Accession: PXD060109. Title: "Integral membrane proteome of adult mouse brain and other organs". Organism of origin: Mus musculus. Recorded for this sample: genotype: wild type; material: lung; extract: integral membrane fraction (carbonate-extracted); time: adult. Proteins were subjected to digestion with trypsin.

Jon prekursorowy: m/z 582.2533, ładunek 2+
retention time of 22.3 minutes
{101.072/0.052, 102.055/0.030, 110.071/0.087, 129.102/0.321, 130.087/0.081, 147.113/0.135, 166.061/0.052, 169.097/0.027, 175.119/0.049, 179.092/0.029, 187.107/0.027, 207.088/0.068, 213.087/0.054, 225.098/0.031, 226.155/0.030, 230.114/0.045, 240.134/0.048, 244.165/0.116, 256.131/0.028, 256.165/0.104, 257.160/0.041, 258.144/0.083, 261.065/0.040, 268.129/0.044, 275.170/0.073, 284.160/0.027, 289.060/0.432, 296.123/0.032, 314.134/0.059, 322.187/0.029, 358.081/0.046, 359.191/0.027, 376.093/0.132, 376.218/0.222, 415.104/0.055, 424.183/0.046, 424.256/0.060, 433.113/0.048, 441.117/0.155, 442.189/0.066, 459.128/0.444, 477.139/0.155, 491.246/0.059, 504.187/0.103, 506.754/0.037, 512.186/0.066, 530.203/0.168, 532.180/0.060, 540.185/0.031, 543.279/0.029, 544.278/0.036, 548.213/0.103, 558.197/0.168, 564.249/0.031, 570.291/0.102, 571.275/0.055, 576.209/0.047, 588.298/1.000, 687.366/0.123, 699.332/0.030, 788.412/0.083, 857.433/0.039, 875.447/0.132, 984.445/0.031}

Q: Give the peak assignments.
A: 147.113 (y1), 275.170 (y2), 376.218 (y3), 491.246 (y4), 588.298 (y5), 687.366 (y6), 788.412 (y7), 875.447 (y8), 506.754 (y9^2), 289.060 (b2), 376.093 (b3), 477.139 (b4), 576.209 (b5), 129.102 (y1-H2O), 130.087 (y1-NH3), 257.160 (y2-H2O), 258.144 (y2-NH3), 359.191 (y3-NH3), 570.291 (y5-H2O), 571.275 (y5-NH3), 857.433 (y8-H2O), 358.081 (b3-H2O), 459.128 (b4-H2O), 558.197 (b5-H2O), 261.065 (a2), 548.213 (a5), 207.088 (internal HS-H2O), 213.087 (internal PD), 225.098 (internal HS), 230.114 (internal TQ), 296.123 (internal PDT-H2O), 314.134 (internal PDT), 101.072 (Q immonium), 110.071 (H immonium)

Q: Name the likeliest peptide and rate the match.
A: {"C[Trioxidation]HSTVPDTQK": "90%"}